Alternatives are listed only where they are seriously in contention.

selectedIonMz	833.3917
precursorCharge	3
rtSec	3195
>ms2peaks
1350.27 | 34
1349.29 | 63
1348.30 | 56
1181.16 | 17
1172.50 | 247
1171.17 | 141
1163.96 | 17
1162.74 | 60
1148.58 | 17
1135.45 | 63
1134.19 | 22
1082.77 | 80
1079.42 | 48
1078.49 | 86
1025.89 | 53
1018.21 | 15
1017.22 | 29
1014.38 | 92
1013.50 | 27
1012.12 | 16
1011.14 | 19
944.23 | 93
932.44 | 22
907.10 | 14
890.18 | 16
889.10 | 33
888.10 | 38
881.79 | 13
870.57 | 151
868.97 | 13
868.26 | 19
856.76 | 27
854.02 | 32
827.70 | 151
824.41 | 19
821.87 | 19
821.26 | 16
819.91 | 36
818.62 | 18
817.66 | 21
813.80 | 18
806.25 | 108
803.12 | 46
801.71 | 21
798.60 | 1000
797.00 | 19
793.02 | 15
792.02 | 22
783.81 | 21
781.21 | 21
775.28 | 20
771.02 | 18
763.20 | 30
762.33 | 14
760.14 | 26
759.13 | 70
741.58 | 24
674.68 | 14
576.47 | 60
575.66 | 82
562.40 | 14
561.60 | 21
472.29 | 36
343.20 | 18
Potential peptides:
  [TMT6plex]-IEYQGSSRPAYEEFYNC[Carbamidomethyl]R - 0.99
Chemical formula: C107[13C]4H161N28[15N]O35S
Error: -0.1 ppm
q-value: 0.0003
Species: Mus musculus
Measured neutral mass: 2497.153 Da
Labelled peaks:
870.57 → b13^2+
806.25 → b12^2+
944.23 → b14^2+
1014.38 → y16^2+
1078.49 → y17^2+
575.66 → b8^2+
1082.77 → b16^2+
759.13 → y5
1348.30 → y10
888.10 → y6
472.29 → b2
763.20 → b4
1017.22 → y7
760.14 → y5 13C
932.44 → y15^2+
1018.21 → y7 13C

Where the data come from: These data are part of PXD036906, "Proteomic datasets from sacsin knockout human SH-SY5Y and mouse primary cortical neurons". The sample was sourced from Mus musculus. Enzymatic digestion was performed using trypsin. Fragmentation: CID. MS2 resolution: low (0.5 m/z tolerance).